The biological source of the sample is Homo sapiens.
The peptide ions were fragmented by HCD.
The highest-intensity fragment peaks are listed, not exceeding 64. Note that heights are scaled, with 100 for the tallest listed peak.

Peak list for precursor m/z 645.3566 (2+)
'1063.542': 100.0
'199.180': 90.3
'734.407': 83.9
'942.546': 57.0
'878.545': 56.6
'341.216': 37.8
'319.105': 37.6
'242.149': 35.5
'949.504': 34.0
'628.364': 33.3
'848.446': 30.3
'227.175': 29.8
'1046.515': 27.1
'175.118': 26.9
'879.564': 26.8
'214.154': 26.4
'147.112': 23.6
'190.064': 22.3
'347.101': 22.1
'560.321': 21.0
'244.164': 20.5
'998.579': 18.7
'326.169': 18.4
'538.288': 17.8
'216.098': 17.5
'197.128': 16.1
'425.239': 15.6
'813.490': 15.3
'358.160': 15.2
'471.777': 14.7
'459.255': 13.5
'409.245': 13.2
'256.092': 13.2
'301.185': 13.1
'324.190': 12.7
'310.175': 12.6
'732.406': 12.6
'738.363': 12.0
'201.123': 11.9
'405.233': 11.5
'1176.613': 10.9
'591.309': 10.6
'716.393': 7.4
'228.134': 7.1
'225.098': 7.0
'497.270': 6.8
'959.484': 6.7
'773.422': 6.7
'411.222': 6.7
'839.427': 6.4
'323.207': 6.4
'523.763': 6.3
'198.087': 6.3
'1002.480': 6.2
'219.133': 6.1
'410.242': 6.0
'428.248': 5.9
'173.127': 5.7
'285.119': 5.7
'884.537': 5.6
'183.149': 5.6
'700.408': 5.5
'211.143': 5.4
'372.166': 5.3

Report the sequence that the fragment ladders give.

The precursor at m/z 645.3566, charge 2+, has a neutral mass of 1288.699 Da.

y ladder, starting at 19.018 for water plus a proton, read from the C-terminus:
y1 147.112: +128.094 = K
y2 310.175: +163.063 = Y
y3 409.245: +99.070 = V
y4 538.288: +129.043 = E
y6 734.407: +196.119 = tentatively P + V, order unknown
y7 848.446: +114.039 = N
y8 949.504: +101.058 = T
y9 1063.542: +114.038 = N
y10 1176.613: +113.071 = L/I
From the last y ion to the whole peptide (MH+): 113.09 = L/I

b ladder as read from the N-terminus, with a proton (1.007) as the base:
b2 227.175: +226.168 = maybe L/I + L/I
b3 341.216: +114.041 = N

From these steps alone: LLNTN(196.119 Da)EVYK. L stands for leucine or isoleucine, which have the same mass.

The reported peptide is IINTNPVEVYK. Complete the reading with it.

Gap 196.119 -> PV (196.121)
The whole peptide comes to 1288.703 Da, against 1288.699 measured.

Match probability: 99%
What each peak is:
y9: 1063.54
a2: 199.18
y6: 734.41
b3: 341.22
y8: 949.50
y7: 848.45
b2: 227.18
y9-NH3: 1046.52
y1: 147.11
int PVE: 326.17
y4: 538.29
int NT: 216.10
int PV: 197.13
b4-NH3: 425.24
y3: 409.25
b3-NH3: 324.19
y2: 310.18
y10: 1176.61
y6-H2O: 716.39
int IN: 228.13
b3-H2O: 323.21
y9-NH3++: 523.76
int NT-H2O: 198.09